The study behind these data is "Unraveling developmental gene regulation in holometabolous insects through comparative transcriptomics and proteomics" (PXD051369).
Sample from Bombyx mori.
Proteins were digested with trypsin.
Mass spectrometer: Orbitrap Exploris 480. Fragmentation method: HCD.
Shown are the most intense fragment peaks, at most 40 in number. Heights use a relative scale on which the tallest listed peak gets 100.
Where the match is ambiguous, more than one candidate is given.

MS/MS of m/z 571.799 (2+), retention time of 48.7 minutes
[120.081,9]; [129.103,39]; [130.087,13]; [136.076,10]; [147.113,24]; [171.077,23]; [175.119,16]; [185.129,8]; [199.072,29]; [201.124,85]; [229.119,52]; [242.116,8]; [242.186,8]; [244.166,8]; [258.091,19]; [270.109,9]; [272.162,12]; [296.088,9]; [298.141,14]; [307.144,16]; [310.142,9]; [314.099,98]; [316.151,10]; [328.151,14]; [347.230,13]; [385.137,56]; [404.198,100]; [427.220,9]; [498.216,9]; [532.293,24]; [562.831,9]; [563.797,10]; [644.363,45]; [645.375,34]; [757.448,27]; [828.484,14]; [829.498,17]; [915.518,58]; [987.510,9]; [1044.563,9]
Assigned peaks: 129.10 = y1-H2O, 130.09 = y1-NH3, 147.11 = y1, 171.08 = a2, 185.13 = AL internal, 199.07 = b2, 242.19 = LK internal, 258.09 = PC[Carbamidomethyl] internal, 296.09 = b3-H2O, 307.14 = y2, 314.10 = b3, 385.14 = b4, 404.20 = y3, 498.22 = b5, 532.29 = y4, 645.38 = y5, 829.50 = y7
First choice: [Delta:H(2)C(2)]-DGDALLKPC[Carbamidomethyl]K
Posterior probability: 85%
Mods: an acetaldehyde adduct on the N-terminus and carbamidomethylation on C9
Calculated monoisotopic mass: 1141.5801 Da
Bond coverage: 8 of 9
Order not fixed by the main ion series: D1-G2